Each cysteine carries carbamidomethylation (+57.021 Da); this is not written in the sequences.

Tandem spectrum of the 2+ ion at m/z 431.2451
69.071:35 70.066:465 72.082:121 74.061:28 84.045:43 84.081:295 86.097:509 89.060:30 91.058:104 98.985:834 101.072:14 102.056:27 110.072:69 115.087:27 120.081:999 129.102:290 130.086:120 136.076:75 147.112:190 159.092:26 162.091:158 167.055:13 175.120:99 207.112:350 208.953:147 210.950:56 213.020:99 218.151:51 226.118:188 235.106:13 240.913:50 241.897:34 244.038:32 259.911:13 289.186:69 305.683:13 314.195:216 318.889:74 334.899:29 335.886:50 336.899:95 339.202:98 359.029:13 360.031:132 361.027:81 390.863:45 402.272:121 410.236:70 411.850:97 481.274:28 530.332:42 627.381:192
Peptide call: FSPQLAAK [0.99]
Modified residues: none
Monoisotopic mass: 860.4756 Da
Error: +0.1 ppm
Explained intensity: 61%
Bonds covered: 6 of 7
Marked peaks:
69.071 35 none
70.066 465 imm(P)
72.082 121 none
74.061 28 none
84.045 43 imm(Q-NH3)
84.081 295 imm(K-NH3)
86.097 509 imm(L/I)
89.060 30 none
91.058 104 none
98.985 834 none
101.072 14 imm(Q)
102.056 27 none
110.072 69 none
115.087 27 none
120.081 999 imm(F)
129.102 290 y1-H2O
130.086 120 y1-NH3
136.076 75 none
147.112 190 y1
159.092 26 none
162.091 158 none
167.055 13 none
175.120 99 none
207.112 350 a2
208.953 147 none
210.950 56 none
213.020 99 none
218.151 51 y2
226.118 188 int(PQ)
235.106 13 b2
240.913 50 none
241.897 34 none
244.038 32 none
259.911 13 none
289.186 69 y3
305.683 13 y6-NH3^2
314.195 216 y6^2
318.889 74 none
334.899 29 none
335.886 50 none
336.899 95 none
339.202 98 int(PQL)
359.029 13 none
360.031 132 none
361.027 81 none
390.863 45 none
402.272 121 y4
410.236 70 none
411.850 97 none
481.274 28 int(PQLAA)
530.332 42 y5
627.381 192 y6

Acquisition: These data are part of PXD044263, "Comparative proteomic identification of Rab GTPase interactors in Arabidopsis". Species of origin: Arabidopsis thaliana. Conditions of this sample: strain: Col-0; material: roots; treatment: naphthyl acetic acid; dose: 5 µM; time: 3 days after treatment (17 days growth); medium: 0.3x Murashige and Skoog, 1% sucrose, liquid; extract: anti-GFP co-immunoprecipitation of crosslinked microsomes. enzyme=trypsin. Note that the instrument was Q Exactive.